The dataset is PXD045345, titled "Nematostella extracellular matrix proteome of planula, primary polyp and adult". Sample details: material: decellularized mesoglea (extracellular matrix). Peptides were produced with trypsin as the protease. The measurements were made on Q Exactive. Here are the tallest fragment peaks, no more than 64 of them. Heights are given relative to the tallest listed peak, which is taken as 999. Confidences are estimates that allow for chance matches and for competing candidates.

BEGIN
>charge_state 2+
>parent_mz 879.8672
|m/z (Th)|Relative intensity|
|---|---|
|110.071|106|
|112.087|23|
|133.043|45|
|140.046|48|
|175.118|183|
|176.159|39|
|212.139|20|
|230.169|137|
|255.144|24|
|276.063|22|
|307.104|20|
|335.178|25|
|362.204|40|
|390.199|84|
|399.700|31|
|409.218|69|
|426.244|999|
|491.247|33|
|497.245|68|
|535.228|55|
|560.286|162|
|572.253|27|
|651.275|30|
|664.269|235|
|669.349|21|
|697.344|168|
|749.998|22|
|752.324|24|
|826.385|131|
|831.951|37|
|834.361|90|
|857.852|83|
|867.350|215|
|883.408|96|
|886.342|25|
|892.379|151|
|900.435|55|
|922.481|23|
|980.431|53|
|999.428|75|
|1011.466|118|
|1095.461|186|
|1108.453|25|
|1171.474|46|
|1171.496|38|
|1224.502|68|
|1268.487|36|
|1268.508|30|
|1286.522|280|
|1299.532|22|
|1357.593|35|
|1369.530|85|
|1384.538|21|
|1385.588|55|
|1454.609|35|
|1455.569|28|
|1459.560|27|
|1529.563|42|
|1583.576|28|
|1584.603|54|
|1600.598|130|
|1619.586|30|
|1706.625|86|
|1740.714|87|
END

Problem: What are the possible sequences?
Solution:
#1 (+229.16)-C(+57.02)TC(+57.02)TDIDEC(+57.02)AER [near certain, 99%]

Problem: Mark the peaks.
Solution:
112.087: Imm-R-NH3
133.043: Imm-C(cam)
175.118: y1
230.169: cleaved tag
362.204: a1
390.199: b1
491.247: b2
535.228: y4
651.275: b3
664.269: y5
752.324: b4
867.350: b5
892.379: y7
980.431: b6
1095.461: b7
1108.453: y9
1224.502: b8
1268.487: y10
1369.530: y11
1384.538: b9
1455.569: b10
1584.603: b11

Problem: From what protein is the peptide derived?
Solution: Uncharacterized protein (NEMVEDRAFT_v1g163197, A7RVK5), residues 769 to 780.

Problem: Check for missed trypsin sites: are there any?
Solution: None were missed.

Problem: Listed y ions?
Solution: y1, y4, y5, y7, y9, y10 and y11.

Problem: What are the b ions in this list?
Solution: b1, b2, b3, b4, b5, b6, b7, b8, b9, b10 and b11.